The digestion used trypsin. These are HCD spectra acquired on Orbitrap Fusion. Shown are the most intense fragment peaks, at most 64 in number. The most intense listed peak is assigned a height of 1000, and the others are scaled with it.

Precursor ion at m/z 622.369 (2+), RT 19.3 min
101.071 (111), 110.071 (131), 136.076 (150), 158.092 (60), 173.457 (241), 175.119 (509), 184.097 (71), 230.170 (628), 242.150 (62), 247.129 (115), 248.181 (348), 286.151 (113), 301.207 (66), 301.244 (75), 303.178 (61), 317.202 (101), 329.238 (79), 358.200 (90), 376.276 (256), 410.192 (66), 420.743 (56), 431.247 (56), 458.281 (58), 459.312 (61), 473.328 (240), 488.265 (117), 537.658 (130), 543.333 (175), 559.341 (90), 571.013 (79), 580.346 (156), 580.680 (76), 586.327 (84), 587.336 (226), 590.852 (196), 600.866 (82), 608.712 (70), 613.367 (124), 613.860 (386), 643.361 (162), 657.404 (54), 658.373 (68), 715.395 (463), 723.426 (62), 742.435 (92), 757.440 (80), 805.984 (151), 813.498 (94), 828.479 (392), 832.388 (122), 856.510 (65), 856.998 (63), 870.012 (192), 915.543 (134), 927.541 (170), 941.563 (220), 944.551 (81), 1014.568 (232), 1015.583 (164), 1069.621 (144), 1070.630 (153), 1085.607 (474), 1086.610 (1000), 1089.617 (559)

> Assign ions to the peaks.
y1 = 175.12; y2 = 303.18; y5 = 657.40; y7 = 813.50; y8 = 927.54; b1 = 317.20; b2 = 431.25; b3 = 488.27; b4 = 587.34; b5 = 715.40; b6 = 828.48; b7 = 941.56; b8 = 1069.62; y1-NH3 = 158.09; y2-NH3 = 286.15; a4 = 559.34; precursor-H2O++ = 613.37; precursor-NH3++ = 613.86; imm. Q = 101.07; whole tag = 230.17; b8 M+1 = 1070.63

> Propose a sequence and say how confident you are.
[+229.1629]-SNGVQLLQR, near certain

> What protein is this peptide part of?
Protein unc-45 homolog A (UNC45A, Q9H3U1), residues 194 to 202.

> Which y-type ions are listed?
y1, y2, y5, y7 and y8.

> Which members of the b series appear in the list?
b1, b2, b3, b4, b5, b6, b7 and b8.

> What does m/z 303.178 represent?
At m/z 303.178 the ion is y2, which denotes the last 2 residues (QR), charge 1+.